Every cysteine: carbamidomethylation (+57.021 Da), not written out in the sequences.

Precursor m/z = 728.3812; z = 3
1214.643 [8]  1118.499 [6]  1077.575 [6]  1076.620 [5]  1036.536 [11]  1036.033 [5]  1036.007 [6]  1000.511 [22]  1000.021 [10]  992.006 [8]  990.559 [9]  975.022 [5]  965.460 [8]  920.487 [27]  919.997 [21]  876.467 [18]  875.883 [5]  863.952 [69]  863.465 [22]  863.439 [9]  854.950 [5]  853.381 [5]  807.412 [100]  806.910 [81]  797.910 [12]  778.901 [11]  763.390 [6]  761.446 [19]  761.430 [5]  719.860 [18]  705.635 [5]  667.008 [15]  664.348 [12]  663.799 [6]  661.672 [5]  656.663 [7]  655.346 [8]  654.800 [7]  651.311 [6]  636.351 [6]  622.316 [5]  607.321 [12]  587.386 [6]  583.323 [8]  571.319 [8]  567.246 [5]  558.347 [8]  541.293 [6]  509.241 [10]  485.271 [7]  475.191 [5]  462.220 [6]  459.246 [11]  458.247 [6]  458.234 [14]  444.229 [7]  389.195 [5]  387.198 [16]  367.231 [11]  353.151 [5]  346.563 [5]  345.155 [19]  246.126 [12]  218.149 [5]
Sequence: LACLIGVEGGHSLDSSLSVLR - high, 90%
Modified residues: only the fixed ones
Chemical formula: C93H159N27O31S
Theoretical neutral mass: 2182.1416 Da
Error: -9.1 ppm
Explained intensity: 48%
Bonds covered: 9 of 20
Precursor neutral mass: 2182.122 Da
Order not fixed by the main ion series: L1-A2, G6-E8, H11-L13, L17-R21
Matched peaks:
* 345.155 = b(3)
* 458.247 = b(4)
* 571.319 = b(5)
* 587.386 = y(5)
* 607.321 = y(11) 2+
* 655.346 = y(13)-H2O 2+
* 664.348 = y(13) 2+
* 667.008 = y(19) 3+
* 719.860 = y(14)-H2O 2+
* 761.446 = y(7)
* 797.910 = y(16)-H2O 2+
* 806.910 = y(16) 2+
* 807.412 = y(16) 2+ 13C
* 854.950 = y(17)-NH3 2+
* 863.465 = y(17) 2+
* 876.467 = y(8)
* 919.997 = y(18) 2+
* 1000.021 = y(19) 2+

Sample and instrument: Experimental condition: organism: Macaca fascicularis; material: sperm. Digest: trypsin. Run on timsTOF Pro.